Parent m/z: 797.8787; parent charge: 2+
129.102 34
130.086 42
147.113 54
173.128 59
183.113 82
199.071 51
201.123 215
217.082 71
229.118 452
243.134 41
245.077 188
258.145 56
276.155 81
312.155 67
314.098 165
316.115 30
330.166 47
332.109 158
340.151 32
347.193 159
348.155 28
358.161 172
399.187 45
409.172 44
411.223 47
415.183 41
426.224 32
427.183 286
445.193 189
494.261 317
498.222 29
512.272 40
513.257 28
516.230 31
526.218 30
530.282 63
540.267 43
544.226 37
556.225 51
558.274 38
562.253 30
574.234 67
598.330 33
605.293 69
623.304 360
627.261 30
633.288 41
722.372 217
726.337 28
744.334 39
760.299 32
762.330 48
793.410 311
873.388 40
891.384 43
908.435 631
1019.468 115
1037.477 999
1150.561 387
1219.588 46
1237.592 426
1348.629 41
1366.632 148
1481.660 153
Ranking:
1. IDESLEDAVEFAEK - 99%
Modifications: none; Formula: C69H107N15O28; Calculated mass: 1593.7410 Da; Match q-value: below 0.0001; From protein: Pyruvate dehydrogenase E1 component subunit alpha (KIW84_045578, A0A9D4XLG9); Position in protein: 378-391; Protein's organism: Pisum sativum; Order taken from the database: none
Fragment matches: 129.102 is y1-H2O | 130.086 is y1-NH3 | 147.113 is y1 | 199.071 is internal ES-H2O | 201.123 is a2 | 217.082 is internal ES | 229.118 is b2 | 243.134 is internal LE | 245.077 is internal DE | 258.145 is y2-H2O | 276.155 is y2 | 314.098 is internal DES-H2O | 316.115 is internal EDA | 330.166 is a3 | 332.109 is internal DES | 340.151 is b3-H2O | 347.193 is y3 | 348.155 is internal EFA | 358.161 is b3 | 415.183 is internal EDAV | 427.183 is b4-H2O | 445.193 is b4 | 494.261 is y4 | 530.282 is a5 | 540.267 is b5-H2O | 558.274 is b5 | 605.293 is y5-H2O | 623.304 is y5 | 722.372 is y6 | 793.410 is y7 | 873.388 is b8 | 908.435 is y8 | 1019.468 is y9-H2O | 1037.477 is y9 | 1150.561 is y10 | 1219.588 is y11-H2O | 1237.592 is y11 | 1348.629 is y12-H2O | 1366.632 is y12 | 1481.660 is y13

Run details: The sample was obtained from Lathyrus oleraceus. Recorded for this sample: material: chloroplast membrane fraction; extract: sucrose gradient membrane fraction, in-gel tryptic digest. Proteins were cut into peptides with trypsin. Instrument = Orbitrap Eclipse.